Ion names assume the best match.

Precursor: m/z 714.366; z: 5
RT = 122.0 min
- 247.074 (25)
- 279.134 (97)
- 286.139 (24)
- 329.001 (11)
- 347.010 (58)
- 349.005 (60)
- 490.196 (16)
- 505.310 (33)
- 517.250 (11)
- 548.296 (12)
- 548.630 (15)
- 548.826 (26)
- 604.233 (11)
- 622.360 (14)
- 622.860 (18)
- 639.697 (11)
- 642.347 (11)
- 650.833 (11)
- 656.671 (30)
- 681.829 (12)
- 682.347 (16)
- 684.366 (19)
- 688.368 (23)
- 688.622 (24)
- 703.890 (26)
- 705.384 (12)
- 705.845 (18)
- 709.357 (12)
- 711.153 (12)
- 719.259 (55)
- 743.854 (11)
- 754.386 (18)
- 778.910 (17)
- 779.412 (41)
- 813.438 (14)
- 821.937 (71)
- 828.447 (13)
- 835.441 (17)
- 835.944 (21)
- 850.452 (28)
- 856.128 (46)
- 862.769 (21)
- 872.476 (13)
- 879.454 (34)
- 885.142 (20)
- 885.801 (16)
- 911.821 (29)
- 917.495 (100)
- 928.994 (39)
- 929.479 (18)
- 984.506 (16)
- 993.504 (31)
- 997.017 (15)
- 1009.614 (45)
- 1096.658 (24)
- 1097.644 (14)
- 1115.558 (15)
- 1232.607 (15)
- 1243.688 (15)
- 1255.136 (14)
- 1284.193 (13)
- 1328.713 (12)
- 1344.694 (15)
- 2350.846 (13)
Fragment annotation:
917.495 y24+++
719.259 b7
856.128 y22+++
1009.614 y9
505.310 y9++
548.826 y10++
703.890 y12++
247.074 b2
1096.658 y10
885.142 y23+++
622.860 y11++ M+1
490.196 b5
622.360 y11++
709.357 int. PTIYFS
604.233 b6
Shortlist: {"MDATANDVPSPYEVRGFPTIYFSPANKKLNPK": 0.90}
Chemical formula: C162H247N41O48S | Explained intensity: 30% | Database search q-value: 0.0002 | Neutral mass: 3566.794 Da | Order not fixed by the main ion series: M1-D2, A3-A5, P11-I20, P24-K32

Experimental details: Species in the dataset: Homo sapiens and Mus musculus. Proteolysis was carried out with trypsin. For these measurements the instrument was Q Exactive.